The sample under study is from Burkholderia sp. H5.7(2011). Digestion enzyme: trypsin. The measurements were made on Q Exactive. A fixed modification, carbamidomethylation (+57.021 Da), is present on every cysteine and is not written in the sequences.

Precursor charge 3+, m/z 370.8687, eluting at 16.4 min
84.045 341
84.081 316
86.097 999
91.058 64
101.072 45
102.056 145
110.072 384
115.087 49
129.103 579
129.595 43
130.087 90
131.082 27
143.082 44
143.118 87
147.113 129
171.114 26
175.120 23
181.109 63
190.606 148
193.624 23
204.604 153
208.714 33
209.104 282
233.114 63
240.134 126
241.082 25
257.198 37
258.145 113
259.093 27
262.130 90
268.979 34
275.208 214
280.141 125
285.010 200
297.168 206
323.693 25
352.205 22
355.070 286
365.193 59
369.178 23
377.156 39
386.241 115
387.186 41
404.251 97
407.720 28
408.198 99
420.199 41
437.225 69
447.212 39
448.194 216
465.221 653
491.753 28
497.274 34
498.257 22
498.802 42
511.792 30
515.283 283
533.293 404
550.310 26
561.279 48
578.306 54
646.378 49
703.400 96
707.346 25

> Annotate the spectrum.
mz,ion
84.045,immonium E-H2O
84.081,immonium K-NH3
86.097,immonium L/I
101.072,immonium Q
102.056,immonium E
110.072,immonium H
115.087,AA-CO internal
129.103,y1-H2O
129.595,y2-NH3(2+)
130.087,y1-NH3
143.082,AA internal
143.118,GL-CO internal
147.113,y1
171.114,GL internal
181.109,a2
193.624,y3-H2O(2+)
204.604,b4(2+)
209.104,b2
233.114,b5(2+)
241.082,EE-H2O internal
257.198,y2-H2O
258.145,y4-H2O(2+)
259.093,EE internal
262.130,b3-H2O
275.208,y2
280.141,b3
323.693,y5(2+)
352.205,y6(2+)
365.193,precursor-NH3(3+)
369.178,EEK-H2O internal
386.241,y3-H2O
387.186,EEK internal
404.251,y3
407.720,y7-NH3(2+)
408.198,b4
437.225,a5
447.212,b5-H2O
448.194,b5-NH3
465.221,b5
515.283,y4-H2O
533.293,y4
550.310,a6
561.279,b6-NH3
578.306,b6
646.378,y5
703.400,y6
707.346,b7

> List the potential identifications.
HAAQGLEEKK (99%)